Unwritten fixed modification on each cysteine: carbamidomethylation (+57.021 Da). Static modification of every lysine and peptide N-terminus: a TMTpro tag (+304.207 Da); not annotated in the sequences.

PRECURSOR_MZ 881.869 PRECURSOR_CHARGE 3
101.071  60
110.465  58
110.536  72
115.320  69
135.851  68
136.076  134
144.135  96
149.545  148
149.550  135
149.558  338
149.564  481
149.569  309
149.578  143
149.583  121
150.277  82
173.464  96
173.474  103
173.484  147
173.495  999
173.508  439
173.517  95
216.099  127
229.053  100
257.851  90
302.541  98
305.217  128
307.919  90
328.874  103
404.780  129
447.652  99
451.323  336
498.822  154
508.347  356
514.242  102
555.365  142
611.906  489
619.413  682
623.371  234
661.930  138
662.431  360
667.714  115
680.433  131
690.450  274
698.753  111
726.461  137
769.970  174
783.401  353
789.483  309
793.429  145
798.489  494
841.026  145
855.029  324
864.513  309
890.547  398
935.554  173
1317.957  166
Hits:
1. KATSLLTQSGLASSAPAK (near certain, 99%)
Formula: C98[13C]21H206N24[15N]6O35; Theoretical neutral mass: 2642.5789 Da; Explained intensity: 44%; Cleavages seen: 13 of 17; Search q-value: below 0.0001; Protein: Ribosomal L1 domain-containing protein 1 (Rsl1d1, Q8BVY0); Position in protein: 308-325; Species: Mus musculus
What each peak is: 451.323 -> y1+ +K; 619.413 -> y3+ +PA; 690.450 -> y4+ +A; 864.513 -> y6+ +SS; 935.554 -> y7+ +A; 404.780 -> b2++ +KA; 498.822 -> b4++ +TS; 555.365 -> b5++ +L; 611.906 -> b6++ +L; 662.431 -> b7++ +T; 726.461 -> b8++ +Q; 769.970 -> b9++ +S; 798.489 -> b10++ +G; 855.029 -> b11++ +L; 890.547 -> b12++ +A; 789.483 -> b10-H2O++; 216.099 -> int. QS; 101.071 -> imm. Q; 305.217 -> intact tag

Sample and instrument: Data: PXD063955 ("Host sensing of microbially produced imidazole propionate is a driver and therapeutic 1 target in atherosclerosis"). Taxon: Mus musculus. Peptides were produced with trypsin as the protease. MS instrument: Orbitrap Fusion | fragmentation: HCD.